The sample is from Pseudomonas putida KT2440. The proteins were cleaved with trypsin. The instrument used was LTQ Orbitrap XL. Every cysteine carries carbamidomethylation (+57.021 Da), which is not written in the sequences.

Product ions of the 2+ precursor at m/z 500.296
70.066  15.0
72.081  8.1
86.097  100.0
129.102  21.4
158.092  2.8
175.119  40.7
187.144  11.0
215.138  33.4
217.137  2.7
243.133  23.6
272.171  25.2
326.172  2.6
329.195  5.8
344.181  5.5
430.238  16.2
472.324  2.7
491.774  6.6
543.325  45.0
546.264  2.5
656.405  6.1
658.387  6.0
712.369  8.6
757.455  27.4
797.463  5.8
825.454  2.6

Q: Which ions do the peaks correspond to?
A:
y1 175.119
y3 329.195
y4 430.238
y5 543.325
y6 656.405
y7 757.455
b2 243.133
b3 344.181
y1-NH3 158.092
b3-H2O 326.172
a2 215.138
immonium P 70.066
immonium L/I 86.097

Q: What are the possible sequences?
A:
  LETILTPGR (very high, 99%)

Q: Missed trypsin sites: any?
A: No site was missed.